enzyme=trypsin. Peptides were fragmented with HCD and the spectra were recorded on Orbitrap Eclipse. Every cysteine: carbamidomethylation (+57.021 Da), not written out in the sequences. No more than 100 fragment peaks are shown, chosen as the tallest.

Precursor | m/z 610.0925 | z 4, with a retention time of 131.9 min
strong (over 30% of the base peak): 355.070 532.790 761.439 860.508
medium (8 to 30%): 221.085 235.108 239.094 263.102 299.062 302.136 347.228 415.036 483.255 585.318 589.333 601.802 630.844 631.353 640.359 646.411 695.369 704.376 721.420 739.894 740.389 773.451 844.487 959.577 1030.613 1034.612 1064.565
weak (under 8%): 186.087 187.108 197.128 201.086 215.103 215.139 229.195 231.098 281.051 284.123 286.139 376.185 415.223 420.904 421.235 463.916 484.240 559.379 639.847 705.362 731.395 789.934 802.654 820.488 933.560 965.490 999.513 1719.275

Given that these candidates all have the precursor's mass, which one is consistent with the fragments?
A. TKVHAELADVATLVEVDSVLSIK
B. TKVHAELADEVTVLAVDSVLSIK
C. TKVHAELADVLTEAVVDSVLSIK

Answer: C
A count of matched b and y ions gives 9 for A, 7 for B and 13 for C.

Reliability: confident
Peak assignments:
- 347.228: y3 +SIK
- 559.379: y5 +VL
- 646.411: y6 +S
- 761.439: y7 +D
- 860.508: y8 +V
- 959.577: y9 +V
- 1030.613: y10 +A
- 483.255: b9^2
- 1064.565: b10 +V
- 532.790: b10^2
- 589.333: b11^2 +L
- 704.376: b13^2 +TE
- 739.894: b14^2 +A
- 695.369: b13-H2O^2
- 187.108: int. SV
- 197.128: int. LT-H2O
- 201.086: int. AE
- 215.103: int. DV
- 215.139: int. LT
- 231.098: int. TE
- 284.123: int. TEA-H2O
- 286.139: int. ADV
- 302.136: int. TEA
- 740.389: b14^2+i